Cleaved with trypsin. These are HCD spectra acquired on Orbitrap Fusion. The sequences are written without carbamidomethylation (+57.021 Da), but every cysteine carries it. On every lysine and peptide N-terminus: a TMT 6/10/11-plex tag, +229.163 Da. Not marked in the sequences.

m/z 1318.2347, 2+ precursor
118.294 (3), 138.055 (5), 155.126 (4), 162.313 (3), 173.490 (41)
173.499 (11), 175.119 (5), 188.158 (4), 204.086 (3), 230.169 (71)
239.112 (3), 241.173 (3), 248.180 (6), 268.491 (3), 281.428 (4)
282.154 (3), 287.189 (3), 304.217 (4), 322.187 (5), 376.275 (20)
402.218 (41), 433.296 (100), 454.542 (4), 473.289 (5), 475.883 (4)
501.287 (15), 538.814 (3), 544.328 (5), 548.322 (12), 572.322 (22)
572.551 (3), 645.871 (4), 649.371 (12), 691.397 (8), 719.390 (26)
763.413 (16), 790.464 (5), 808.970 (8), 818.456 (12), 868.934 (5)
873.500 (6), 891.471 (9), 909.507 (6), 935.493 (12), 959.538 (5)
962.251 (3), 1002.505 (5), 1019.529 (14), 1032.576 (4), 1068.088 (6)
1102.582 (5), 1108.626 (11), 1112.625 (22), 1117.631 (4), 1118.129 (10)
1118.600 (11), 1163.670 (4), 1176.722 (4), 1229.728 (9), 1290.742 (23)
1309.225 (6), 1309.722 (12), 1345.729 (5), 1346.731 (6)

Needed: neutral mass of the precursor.
2634.455 Da; that is (m/z − 1.00728) times 2.

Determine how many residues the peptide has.
A total of 18 residues.

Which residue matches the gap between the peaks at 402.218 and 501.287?
A residue mass of 99.068, that of valine (V), matches the observed gap of 99.069.

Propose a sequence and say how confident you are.
* GDVAFVKDQVVQQNTDGK (confidence 99%)

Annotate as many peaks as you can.
  230.17 cleaved tag
  287.19 b1
  376.28 y1
  402.22 b2
  433.30 y2
  473.29 a3
  501.29 b3
  544.33 a4
  548.32 y3
  572.32 b4
  649.37 y4
  691.40 a5
  719.39 b5
  763.41 y5
  790.46 a6
  808.97 b11++
  818.46 b6
  891.47 y6
  909.51 y12++
  1002.51 y7-NH3
  1019.53 y7
  1032.58 y14++
  1068.09 y15++
  1108.63 y16-H2O++
  1117.63 y16++
  1118.13 y16++ iso1
  1118.60 y8
  1290.74 b8
  1309.23 precursor-H2O++
  1309.72 precursor-NH3++
  1345.73 y10
  1346.73 y10 iso1

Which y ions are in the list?
y1, y2, y3, y4, y5, y6, y7, y8, y10, y12, y14, y15 and y16.